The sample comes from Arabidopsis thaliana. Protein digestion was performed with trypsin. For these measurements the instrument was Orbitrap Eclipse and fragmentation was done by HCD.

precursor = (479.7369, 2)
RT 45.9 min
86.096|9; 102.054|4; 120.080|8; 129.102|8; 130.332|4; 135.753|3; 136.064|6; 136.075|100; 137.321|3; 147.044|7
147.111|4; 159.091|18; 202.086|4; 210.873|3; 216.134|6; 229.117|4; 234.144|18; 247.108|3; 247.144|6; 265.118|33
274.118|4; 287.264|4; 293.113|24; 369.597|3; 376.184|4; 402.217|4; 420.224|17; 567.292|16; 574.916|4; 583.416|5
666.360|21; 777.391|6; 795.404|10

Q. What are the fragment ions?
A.
* 147.11 = y(1) +K
* 234.14 = y(2) +S
* 420.22 = y(3) +W
* 567.29 = y(4) +F
* 666.36 = y(5) +V
* 795.40 = y(6) +E
* 293.11 = b(2) +YE
* 129.10 = y(1)-H2O
* 216.13 = y(2)-H2O
* 402.22 = y(3)-H2O
* 777.39 = y(6)-H2O
* 265.12 = a(2)
* 229.12 = int. EV
* 247.14 = int. VF
* 274.12 = int. WS
* 376.18 = int. EVF
* 102.05 = immonium E
* 120.08 = immonium F
* 136.08 = immonium Y
* 159.09 = immonium W

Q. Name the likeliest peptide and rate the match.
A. YEVFWSK [almost certain]